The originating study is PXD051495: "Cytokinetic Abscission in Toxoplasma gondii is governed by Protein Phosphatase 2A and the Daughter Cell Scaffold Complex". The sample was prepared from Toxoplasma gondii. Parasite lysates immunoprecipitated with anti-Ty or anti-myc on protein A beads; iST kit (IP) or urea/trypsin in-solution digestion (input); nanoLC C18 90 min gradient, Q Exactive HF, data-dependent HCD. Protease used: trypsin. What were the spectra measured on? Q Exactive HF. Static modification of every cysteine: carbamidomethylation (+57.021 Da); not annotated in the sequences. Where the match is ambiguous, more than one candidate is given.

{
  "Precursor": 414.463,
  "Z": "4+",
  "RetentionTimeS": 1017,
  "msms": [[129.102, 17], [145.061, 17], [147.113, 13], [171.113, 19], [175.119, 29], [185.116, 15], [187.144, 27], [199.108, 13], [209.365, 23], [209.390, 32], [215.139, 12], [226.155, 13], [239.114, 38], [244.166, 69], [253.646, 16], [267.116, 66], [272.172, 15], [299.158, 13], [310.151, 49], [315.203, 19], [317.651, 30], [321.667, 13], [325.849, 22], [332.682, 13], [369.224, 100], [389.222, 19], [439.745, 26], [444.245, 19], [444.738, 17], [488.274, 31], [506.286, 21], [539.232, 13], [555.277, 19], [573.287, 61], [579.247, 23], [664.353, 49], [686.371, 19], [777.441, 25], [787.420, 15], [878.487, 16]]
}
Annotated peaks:
y3+ 369.224
y6+ 664.353
b3+ 310.151
b2+ 239.114
y9++ 488.274
y1+ 175.119
TL-CO internal 187.144
y8++ 439.745
y7+ 777.441
b6+ 579.247
y9+++ 325.849
y4+ 506.286
y7++ 389.222
TP-CO internal 171.113
y8+ 878.487
y4++ 253.646
y3++ 185.116
y2+ 272.172
TP internal 199.108
y6++ 332.682
TL internal 215.139
Candidate peptides: {"THAPDGTPTLSAHPPR": "almost certain, 99%"}
Mods: none
Cleavages seen: 11 of 15
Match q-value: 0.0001
Protein match: Nucleolar protein 10 (TGME49_278270, A0A125YM52)
Protein's organism: Toxoplasma gondii
Stretches of unproven order: T1-H2, P4-G6, S11-A12